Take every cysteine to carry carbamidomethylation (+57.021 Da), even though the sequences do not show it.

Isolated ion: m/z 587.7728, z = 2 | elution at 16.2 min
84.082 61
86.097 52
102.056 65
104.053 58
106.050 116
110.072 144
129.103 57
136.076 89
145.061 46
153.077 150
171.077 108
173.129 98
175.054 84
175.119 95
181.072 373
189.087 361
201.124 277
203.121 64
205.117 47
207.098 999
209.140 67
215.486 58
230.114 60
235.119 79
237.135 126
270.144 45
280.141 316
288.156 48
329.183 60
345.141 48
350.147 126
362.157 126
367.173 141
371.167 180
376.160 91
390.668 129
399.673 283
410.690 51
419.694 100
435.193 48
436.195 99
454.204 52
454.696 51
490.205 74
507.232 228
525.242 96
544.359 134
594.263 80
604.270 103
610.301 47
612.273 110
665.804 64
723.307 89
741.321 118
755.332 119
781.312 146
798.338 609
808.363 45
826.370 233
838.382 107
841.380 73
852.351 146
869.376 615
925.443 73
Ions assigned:
| m/z | ion |
|---|---|
| 106.050 | y1 |
| 207.098 | y2 |
| 808.363 | y9 |
| 181.072 | b1 |
| 280.141 | b2 |
| 367.173 | b3 |
| 454.204 | b4 |
| 525.242 | b5 |
| 612.273 | b6 |
| 741.321 | b7 |
| 371.167 | b7++ |
| 798.338 | b8 |
| 399.673 | b8++ |
| 869.376 | b9 |
| 435.193 | b9++ |
| 189.087 | y2-H2O |
| 288.156 | y3-H2O |
| 436.195 | b4-H2O |
| 507.232 | b5-H2O |
| 594.263 | b6-H2O |
| 723.307 | b7-H2O |
| 362.157 | b7-H2O++ |
| 390.668 | b8-H2O++ |
| 153.077 | a1 |
| 841.380 | a9 |
| 173.129 | int VT-CO |
| 201.124 | int VT |
| 329.183 | int GAVT |
| 345.141 | int ASEG |
| 102.056 | immonium E |
| 110.072 | immonium H |
Assignment: (carb)-HVSSASEGAVTS
Reliability: highly likely
Modifications: carbamylation on the N-terminus; Formula: C46H75N15O21; Calculated mass: 1173.5262 Da; Explained intensity: 68%; Cleavages seen: 11 of 11; Protein: Dihydroxy-acid dehydratase (ilvD, A0A0S4KWP5); Location: 546-557; Observed mass: 1173.531 Da

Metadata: organism=Candidatus Nitrospira inopinata. Cleaved with trypsin. Precursors were fragmented using HCD; instrument: Q Exactive HF.